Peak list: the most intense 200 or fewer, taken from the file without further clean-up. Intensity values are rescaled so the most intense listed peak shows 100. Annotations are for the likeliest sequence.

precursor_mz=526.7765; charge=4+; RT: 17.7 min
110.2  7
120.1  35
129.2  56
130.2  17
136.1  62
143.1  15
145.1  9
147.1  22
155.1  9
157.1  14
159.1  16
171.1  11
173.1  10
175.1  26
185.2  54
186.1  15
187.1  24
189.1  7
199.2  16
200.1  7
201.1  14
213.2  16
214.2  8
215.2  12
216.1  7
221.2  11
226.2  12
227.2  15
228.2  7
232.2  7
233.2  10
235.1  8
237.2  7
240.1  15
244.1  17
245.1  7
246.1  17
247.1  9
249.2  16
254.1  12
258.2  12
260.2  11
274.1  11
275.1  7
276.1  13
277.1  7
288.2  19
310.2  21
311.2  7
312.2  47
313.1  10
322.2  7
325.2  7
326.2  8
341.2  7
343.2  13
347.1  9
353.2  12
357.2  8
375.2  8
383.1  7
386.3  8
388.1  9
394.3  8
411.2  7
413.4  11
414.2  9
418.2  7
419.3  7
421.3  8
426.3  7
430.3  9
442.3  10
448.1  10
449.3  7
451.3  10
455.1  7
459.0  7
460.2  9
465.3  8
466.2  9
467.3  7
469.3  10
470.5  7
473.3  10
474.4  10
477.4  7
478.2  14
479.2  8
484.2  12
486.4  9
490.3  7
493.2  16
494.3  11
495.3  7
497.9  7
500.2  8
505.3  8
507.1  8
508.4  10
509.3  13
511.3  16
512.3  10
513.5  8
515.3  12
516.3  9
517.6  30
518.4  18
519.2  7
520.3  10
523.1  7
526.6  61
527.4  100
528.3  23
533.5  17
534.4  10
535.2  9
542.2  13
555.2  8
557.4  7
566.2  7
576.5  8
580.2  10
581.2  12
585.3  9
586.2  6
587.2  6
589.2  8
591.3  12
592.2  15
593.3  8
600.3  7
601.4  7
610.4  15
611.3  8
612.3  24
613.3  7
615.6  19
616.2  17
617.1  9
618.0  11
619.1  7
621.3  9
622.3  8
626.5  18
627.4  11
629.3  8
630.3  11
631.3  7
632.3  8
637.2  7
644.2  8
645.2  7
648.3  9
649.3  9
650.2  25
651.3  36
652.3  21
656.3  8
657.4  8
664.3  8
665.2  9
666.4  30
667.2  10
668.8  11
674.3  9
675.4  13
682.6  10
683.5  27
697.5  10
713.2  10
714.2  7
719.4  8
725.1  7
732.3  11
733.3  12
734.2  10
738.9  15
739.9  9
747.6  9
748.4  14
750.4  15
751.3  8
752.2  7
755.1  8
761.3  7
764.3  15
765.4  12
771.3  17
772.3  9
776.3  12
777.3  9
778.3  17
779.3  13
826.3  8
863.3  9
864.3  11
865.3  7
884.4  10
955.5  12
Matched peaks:
175.1	y1
312.2	y2
555.2	y4
771.3	y6
884.4	y7
955.5	y8
615.6	y10++
666.4	y11++
258.2	b2
610.4	b6
511.3	b5 or b9++
120.1	F immonium
136.1	Y immonium
772.3	y6 iso1
First choice: EKPGVVYTFQALSEKDHR [very high, 99%]
Elemental formula: C94H146N26O29 | Calculated mass: 2103.0749 Da | Matched intensity: 12% | Bond coverage: 10 of 17 | Protein match: Rho GTPase-activating protein Graf (Graf, X2JDY8) | Residues: 360-377 | Measured neutral mass: 2103.077 Da | Stretches of unproven order: E1-K2, P3-V6, F9-Q10, S13-E14, K15-D16

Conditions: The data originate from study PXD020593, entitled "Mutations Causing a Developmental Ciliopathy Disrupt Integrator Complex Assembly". Species in the dataset: Drosophila melanogaster and Homo sapiens. Sample conditions: strain: S2. Proteolysis: trypsin. Instrument used: Orbitrap Fusion. Fragment m/z values are accurate only to about 0.5.